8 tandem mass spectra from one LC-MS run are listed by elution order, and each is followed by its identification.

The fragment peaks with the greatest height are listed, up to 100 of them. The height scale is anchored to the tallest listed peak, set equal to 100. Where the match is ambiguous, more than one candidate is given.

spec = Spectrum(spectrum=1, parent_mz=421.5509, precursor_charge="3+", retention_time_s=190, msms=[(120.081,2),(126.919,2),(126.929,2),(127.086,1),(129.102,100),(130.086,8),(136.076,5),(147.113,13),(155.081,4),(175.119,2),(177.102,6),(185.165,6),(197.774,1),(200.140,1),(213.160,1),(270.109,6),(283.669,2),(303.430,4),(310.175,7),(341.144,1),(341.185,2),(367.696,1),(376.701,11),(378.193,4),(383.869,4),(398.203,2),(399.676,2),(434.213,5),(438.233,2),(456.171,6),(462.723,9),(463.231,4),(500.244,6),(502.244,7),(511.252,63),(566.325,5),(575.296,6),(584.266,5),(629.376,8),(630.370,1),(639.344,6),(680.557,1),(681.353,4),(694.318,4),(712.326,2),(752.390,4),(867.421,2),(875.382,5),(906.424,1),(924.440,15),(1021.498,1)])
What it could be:
* [Acetyl]-AKPGDADKQYK - 0.99
Molecular formula: C55H87N15O19 | Protein: Ras-like protein RAS2 (RAS2, A0A2B4SIK4)
Fragment annotation:
m/z 147.113: y1+
m/z 310.175: y2+
m/z 438.233: y3+
m/z 566.325: y4+
m/z 283.669: y4++
m/z 681.353: y5+
m/z 341.185: y5++
m/z 752.390: y6+
m/z 376.701: y6++
m/z 867.421: y7+
m/z 434.213: y7++
m/z 924.440: y8+
m/z 462.723: y8++
m/z 1021.498: y9+
m/z 575.296: y10++
m/z 383.869: y10+++
m/z 511.252: b5+
m/z 129.102: y1-H2O+
m/z 130.086: y1-NH3+
m/z 367.696: y6-H2O++
m/z 906.424: y8-H2O+
m/z 502.244: y9-H2O++
m/z 127.086: int PG-CO
m/z 155.081: int PG
m/z 270.109: int PGD
m/z 341.144: int PGDA
m/z 398.203: int KPGD
m/z 456.171: int PGDAD
m/z 584.266: int PGDADK
m/z 136.076: imm Y

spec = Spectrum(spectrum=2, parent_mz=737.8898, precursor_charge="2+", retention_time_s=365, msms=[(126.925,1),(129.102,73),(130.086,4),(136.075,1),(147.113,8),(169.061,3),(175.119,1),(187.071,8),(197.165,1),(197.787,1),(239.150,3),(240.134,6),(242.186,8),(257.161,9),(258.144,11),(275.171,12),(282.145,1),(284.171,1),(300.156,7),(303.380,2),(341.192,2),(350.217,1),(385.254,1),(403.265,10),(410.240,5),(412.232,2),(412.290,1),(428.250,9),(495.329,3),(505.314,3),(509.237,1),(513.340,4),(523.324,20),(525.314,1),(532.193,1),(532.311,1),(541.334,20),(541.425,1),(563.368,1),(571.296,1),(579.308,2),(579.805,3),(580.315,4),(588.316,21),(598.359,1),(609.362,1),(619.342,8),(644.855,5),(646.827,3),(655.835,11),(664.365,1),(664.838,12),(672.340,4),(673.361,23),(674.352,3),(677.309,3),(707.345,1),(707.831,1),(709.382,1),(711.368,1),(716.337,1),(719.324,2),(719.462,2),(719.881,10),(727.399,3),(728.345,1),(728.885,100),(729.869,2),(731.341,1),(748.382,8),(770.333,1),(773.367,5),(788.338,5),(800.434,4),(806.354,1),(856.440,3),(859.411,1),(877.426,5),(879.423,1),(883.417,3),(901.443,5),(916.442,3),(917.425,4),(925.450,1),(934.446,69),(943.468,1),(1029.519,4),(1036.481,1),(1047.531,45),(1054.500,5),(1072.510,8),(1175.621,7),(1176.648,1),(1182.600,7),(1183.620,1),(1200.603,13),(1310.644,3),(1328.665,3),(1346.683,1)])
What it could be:
* EGLKIGEESEKQK - 0.99
Molecular formula: C62H107N17O24 | Protein: Endoplasmin (Hsp90b1, A0A2B4RPD3)
Fragment annotation:
m/z 147.113: y1+
m/z 275.171: y2+
m/z 403.265: y3+
m/z 532.311: y4+
m/z 619.342: y5+
m/z 748.382: y6+
m/z 877.426: y7+
m/z 934.446: y8+
m/z 1047.531: y9+
m/z 1175.621: y10+
m/z 588.316: y10++
m/z 644.855: y11++
m/z 673.361: y12++
m/z 187.071: b2+
m/z 300.156: b3+
m/z 428.250: b4+
m/z 541.334: b5+
m/z 598.359: b6+
m/z 727.399: b7+
m/z 856.440: b8+
m/z 943.468: b9+
m/z 1072.510: b10+
m/z 1200.603: b11+
m/z 1328.665: b12+
m/z 664.838: b12++
m/z 129.102: y1-H2O+
m/z 130.086: y1-NH3+
m/z 257.161: y2-H2O+
m/z 258.144: y2-NH3+
m/z 385.254: y3-H2O+
m/z 859.411: y7-H2O+
m/z 916.442: y8-H2O+
m/z 917.425: y8-NH3+
m/z 1029.519: y9-H2O+
m/z 579.308: y10-H2O++
m/z 579.805: y10-NH3++
m/z 664.365: y12-H2O++
m/z 169.061: b2-H2O+
m/z 282.145: b3-H2O+
m/z 410.240: b4-H2O+
m/z 523.324: b5-H2O+
m/z 709.382: b7-H2O+
m/z 925.450: b9-H2O+
m/z 1054.500: b10-H2O+
m/z 1182.600: b11-H2O+
m/z 1310.644: b12-H2O+
m/z 655.835: b12-H2O++
m/z 513.340: a5+
m/z 728.885: p-H2O++
m/z 242.186: int LK
m/z 412.290: int GLKI

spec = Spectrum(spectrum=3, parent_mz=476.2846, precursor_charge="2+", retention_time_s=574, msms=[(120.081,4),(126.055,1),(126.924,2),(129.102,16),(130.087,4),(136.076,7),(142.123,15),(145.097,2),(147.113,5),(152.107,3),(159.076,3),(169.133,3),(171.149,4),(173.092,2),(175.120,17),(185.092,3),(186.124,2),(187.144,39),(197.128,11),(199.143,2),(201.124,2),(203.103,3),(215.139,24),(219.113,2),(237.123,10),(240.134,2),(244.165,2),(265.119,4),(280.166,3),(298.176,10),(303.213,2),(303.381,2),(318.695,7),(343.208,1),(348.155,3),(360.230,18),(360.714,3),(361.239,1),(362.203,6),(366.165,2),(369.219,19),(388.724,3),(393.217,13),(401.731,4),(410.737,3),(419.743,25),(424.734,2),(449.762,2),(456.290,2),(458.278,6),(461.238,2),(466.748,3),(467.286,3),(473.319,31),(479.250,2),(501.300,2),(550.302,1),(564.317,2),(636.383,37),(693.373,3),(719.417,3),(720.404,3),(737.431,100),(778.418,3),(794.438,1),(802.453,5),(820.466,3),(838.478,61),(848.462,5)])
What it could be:
* ITTYLGKR - 0.99
Molecular formula: C43H74N12O12 | Protein: Beta-arrestin-1 (ARRB1, A0A2B4S5Y6)
Fragment annotation:
m/z 175.120: y1+
m/z 303.213: y2+
m/z 473.319: y4+
m/z 636.383: y5+
m/z 318.695: y5++
m/z 737.431: y6+
m/z 369.219: y6++
m/z 838.478: y7+
m/z 419.743: y7++
m/z 215.139: b2+
m/z 479.250: b4+
m/z 343.208: y3-NH3+
m/z 456.290: y4-NH3+
m/z 719.417: y6-H2O+
m/z 720.404: y6-NH3+
m/z 820.466: y7-H2O+
m/z 410.737: y7-H2O++
m/z 197.128: b2-H2O+
m/z 298.176: b3-H2O+
m/z 461.238: b4-H2O+
m/z 187.144: a2+
m/z 185.092: int TT-H2O
m/z 186.124: int GK
m/z 203.103: int TT
m/z 237.123: int TY-CO
m/z 265.119: int TY
m/z 348.155: int TTY-H2O
m/z 366.165: int TTY
m/z 136.076: imm Y

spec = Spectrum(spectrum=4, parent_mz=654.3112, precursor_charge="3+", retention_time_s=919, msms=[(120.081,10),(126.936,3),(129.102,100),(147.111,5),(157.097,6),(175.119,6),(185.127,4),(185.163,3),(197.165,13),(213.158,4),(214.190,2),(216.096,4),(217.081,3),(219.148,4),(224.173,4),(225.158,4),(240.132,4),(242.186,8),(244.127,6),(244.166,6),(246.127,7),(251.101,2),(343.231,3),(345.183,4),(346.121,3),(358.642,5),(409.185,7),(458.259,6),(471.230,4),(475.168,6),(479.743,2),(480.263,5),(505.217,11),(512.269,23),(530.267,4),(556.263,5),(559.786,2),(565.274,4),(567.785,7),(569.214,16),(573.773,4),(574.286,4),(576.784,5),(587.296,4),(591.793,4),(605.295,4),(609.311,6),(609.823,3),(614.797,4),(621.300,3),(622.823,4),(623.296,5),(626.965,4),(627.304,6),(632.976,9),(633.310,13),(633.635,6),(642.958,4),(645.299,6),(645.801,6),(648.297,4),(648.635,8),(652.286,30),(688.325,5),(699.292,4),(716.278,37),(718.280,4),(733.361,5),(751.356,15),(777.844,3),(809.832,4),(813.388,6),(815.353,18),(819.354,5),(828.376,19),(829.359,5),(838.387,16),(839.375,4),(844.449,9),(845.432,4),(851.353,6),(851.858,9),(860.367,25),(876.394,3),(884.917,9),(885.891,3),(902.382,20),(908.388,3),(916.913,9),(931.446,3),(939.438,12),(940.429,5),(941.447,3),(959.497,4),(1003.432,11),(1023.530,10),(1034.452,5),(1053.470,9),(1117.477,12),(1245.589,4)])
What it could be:
* KITDEEKNTSVFC[Carbamidomethyl]SM[Oxidation]R - 0.99
Molecular formula: C80H133N23O30S2 | Protein: 60S ribosomal protein L13 (rpl13, A0A2B4SUV0)
Fragment annotation:
m/z 175.119: y1+
m/z 409.185: y3+
m/z 569.214: y4+
m/z 716.278: y5+
m/z 358.642: y5++
m/z 815.353: y6+
m/z 902.382: y7+
m/z 1003.432: y8+
m/z 1117.477: y9+
m/z 1245.589: y10+
m/z 623.296: y10++
m/z 809.832: y13++
m/z 860.367: y14++
m/z 916.913: y15++
m/z 242.186: b2+
m/z 343.231: b3+
m/z 458.259: b4+
m/z 587.296: b5+
m/z 844.449: b7+
m/z 479.743: b8++
m/z 530.267: b9++
m/z 505.217: y4-CH4SO+
m/z 652.286: y5-CH4SO+
m/z 751.356: y6-CH4SO+
m/z 838.387: y7-CH4SO+
m/z 939.438: y8-CH4SO+
m/z 1053.470: y9-CH4SO+
m/z 777.844: y13-CH4SO++
m/z 851.353: y14-H2O++
m/z 851.858: y14-NH3++
m/z 908.388: y15-NH3++
m/z 224.173: b2-H2O+
m/z 225.158: b2-NH3+
m/z 941.447: b8-NH3+
m/z 471.230: b8-NH3++
m/z 565.274: b10-NH3++
m/z 614.797: b11-NH3++
m/z 214.190: a2+
m/z 632.976: p-CH4SO+++
m/z 648.297: p-H2O+++
m/z 648.635: p-NH3+++
m/z 346.121: int TDE
m/z 475.168: int TDEE
m/z 120.081: imm F
m/z 633.310: p-CH4SO+++ iso1

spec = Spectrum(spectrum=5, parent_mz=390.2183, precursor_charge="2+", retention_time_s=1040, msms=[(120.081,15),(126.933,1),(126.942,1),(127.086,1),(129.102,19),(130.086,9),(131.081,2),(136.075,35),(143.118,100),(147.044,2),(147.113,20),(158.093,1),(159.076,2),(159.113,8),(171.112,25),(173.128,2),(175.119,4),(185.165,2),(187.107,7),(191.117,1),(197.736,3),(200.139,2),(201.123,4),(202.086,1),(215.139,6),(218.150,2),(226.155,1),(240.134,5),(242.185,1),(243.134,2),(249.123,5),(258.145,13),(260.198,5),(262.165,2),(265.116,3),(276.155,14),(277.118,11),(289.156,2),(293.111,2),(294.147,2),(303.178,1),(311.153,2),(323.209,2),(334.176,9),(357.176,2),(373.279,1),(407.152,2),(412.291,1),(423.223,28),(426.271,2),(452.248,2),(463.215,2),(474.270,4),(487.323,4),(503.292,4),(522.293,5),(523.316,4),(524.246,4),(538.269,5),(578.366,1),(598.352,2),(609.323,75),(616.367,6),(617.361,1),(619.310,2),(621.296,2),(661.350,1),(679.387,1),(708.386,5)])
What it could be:
* AVSVFEK - 0.99
Molecular formula: C36H58N8O11 | Protein: Adipocyte plasma membrane-associated protein (APMAP, A0A2B4RKT6)
Fragment annotation:
m/z 147.113: y1+
m/z 276.155: y2+
m/z 423.223: y3+
m/z 522.293: y4+
m/z 609.323: y5+
m/z 708.386: y6+
m/z 171.112: b2+
m/z 258.145: b3+
m/z 129.102: y1-H2O+
m/z 130.086: y1-NH3+
m/z 240.134: b3-H2O+
m/z 143.118: a2+
m/z 159.113: int VS-CO
m/z 187.107: int VS
m/z 249.123: int FE-CO
m/z 277.118: int FE
m/z 334.176: int SVF
m/z 463.215: int SVFE
m/z 120.081: imm F

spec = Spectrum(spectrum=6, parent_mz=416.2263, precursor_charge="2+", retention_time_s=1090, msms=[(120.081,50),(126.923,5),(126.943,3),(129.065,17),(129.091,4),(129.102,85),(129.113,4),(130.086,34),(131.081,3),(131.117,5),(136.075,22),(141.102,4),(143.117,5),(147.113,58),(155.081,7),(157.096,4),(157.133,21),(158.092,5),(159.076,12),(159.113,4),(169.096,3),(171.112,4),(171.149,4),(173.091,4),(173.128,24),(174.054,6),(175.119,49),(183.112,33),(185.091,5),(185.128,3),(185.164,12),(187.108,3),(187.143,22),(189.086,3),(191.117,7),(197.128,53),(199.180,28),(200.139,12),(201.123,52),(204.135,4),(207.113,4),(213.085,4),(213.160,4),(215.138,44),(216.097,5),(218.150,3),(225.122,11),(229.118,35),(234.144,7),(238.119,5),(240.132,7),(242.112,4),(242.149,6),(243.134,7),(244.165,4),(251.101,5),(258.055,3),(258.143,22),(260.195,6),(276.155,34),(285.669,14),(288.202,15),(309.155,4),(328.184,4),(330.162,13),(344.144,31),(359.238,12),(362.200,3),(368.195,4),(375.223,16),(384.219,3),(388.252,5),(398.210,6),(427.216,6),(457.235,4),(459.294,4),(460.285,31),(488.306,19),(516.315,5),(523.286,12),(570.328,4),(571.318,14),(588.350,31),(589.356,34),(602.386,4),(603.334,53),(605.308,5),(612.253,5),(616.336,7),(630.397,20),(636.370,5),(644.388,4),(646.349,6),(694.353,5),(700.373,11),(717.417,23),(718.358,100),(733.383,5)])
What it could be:
* LDDLVEK - 0.99
Molecular formula: C36H62N8O14 | Protein: Synaptobrevin-like YKT6 (ykt6, A0A2B4RNJ2)
Fragment annotation:
m/z 147.113: y1+
m/z 276.155: y2+
m/z 375.223: y3+
m/z 488.306: y4+
m/z 603.334: y5+
m/z 718.358: y6+
m/z 229.118: b2+
m/z 344.144: b3+
m/z 129.102: y1-H2O+
m/z 130.086: y1-NH3+
m/z 258.143: y2-H2O+
m/z 201.123: a2+
m/z 328.184: int DLV

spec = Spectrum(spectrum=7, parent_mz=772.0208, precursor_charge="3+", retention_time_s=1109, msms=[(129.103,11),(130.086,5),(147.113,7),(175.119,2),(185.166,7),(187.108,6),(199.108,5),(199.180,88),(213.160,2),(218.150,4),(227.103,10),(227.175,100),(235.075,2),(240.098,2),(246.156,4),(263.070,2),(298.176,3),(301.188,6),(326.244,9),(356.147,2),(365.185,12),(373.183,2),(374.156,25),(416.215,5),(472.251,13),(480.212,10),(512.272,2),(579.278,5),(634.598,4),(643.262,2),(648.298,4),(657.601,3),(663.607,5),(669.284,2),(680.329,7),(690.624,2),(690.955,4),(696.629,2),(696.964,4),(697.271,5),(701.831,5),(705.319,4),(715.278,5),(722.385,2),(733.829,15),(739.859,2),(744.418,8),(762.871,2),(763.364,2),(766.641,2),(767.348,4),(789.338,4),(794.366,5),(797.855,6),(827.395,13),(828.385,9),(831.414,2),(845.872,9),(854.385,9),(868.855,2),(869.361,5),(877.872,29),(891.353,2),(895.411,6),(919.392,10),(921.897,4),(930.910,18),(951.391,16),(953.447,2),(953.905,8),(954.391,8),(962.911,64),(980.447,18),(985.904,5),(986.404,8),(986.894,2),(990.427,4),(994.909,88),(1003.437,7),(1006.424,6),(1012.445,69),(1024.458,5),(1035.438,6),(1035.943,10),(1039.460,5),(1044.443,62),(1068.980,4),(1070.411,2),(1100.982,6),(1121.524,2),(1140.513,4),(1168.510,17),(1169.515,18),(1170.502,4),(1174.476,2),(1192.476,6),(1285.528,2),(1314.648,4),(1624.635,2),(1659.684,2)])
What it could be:
* LLVSM[Oxidation]C[Carbamidomethyl]QGNRDETNTVDM[Oxidation]AK - 0.99
Molecular formula: C91H156N28O36S3 | Protein: Annexin (ANXA7, A0A2B4SSD9)
Fragment annotation:
m/z 147.113: y1+
m/z 218.150: y2+
m/z 365.185: y3+
m/z 480.212: y4+
m/z 579.278: y5+
m/z 680.329: y6+
m/z 794.366: y7+
m/z 895.411: y8+
m/z 1024.458: y9+
m/z 648.298: y11++
m/z 705.319: y12++
m/z 733.829: y13++
m/z 797.855: y14++
m/z 877.872: y15++
m/z 951.391: y16++
m/z 994.909: y17++
m/z 663.607: y17+++
m/z 1044.443: y18++
m/z 696.629: y18+++
m/z 1100.982: y19++
m/z 227.175: b2+
m/z 326.244: b3+
m/z 129.103: y1-H2O+
m/z 130.086: y1-NH3+
m/z 301.188: y3-CH4SO+
m/z 416.215: y4-CH4SO+
m/z 831.414: y8-CH4SO+
m/z 701.831: y13-CH4SO++
m/z 789.338: y14-NH3++
m/z 845.872: y15-CH4SO++
m/z 869.361: y15-NH3++
m/z 919.392: y16-CH4SO++
m/z 962.911: y17-CH4SO++
m/z 985.904: y17-H2O++
m/z 986.404: y17-NH3++
m/z 1012.445: y18-CH4SO++
m/z 1035.438: y18-H2O++
m/z 1068.980: y19-CH4SO++
m/z 199.180: a2+
m/z 185.166: int LV-CO
m/z 187.108: int VS
m/z 213.160: int LV
m/z 235.075: int SM[Oxidation]
m/z 263.070: int DM[Oxidation]
m/z 696.964: y18+++ iso1
m/z 1035.943: y18-H2O++ iso1

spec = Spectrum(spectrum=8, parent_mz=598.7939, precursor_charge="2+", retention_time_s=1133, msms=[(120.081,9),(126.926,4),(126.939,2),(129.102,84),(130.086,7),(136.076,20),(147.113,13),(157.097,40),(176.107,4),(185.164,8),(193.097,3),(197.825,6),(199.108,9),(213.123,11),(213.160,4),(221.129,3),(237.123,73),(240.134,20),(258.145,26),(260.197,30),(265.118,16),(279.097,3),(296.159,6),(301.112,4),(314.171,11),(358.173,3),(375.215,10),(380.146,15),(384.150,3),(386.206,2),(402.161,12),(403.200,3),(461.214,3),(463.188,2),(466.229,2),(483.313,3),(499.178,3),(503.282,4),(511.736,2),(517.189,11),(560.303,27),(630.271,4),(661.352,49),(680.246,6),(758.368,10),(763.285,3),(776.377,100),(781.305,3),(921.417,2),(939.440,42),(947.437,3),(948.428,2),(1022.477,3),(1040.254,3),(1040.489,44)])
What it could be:
* GVTYDTGGADIK - 0.99
Molecular formula: C51H81N13O20 | Protein: Putative aminopeptidase W07G4.4 (lap-2, A0A2B4RFL7)
Fragment annotation:
m/z 147.113: y1+
m/z 260.197: y2+
m/z 503.282: y5+
m/z 560.303: y6+
m/z 661.352: y7+
m/z 776.377: y8+
m/z 939.440: y9+
m/z 1040.489: y10+
m/z 157.097: b2+
m/z 258.145: b3+
m/z 130.086: y1-NH3+
m/z 758.368: y8-H2O+
m/z 461.214: y9-H2O++
m/z 1022.477: y10-H2O+
m/z 240.134: b3-H2O+
m/z 403.200: b4-H2O+
m/z 129.102: a2+
m/z 237.123: int TY-CO
m/z 265.118: int TY
m/z 279.097: int YD
m/z 301.112: int GGAD
m/z 380.146: int TYD
m/z 136.076: imm Y

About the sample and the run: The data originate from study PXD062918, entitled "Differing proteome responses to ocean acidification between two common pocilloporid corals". The specimen is from Stylophora pistillata. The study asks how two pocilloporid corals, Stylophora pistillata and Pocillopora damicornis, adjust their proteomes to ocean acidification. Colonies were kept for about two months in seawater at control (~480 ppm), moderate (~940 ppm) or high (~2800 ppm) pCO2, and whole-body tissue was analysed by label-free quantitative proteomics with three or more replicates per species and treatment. Recorded for this sample: material: whole body tissue; treatment: seawater pCO2 ~940 ppm; time: 62 days; medium: seawater at 28 C; method: Q Exactive HF, label-free. Digested with trypsin. The fragmentation method was HCD.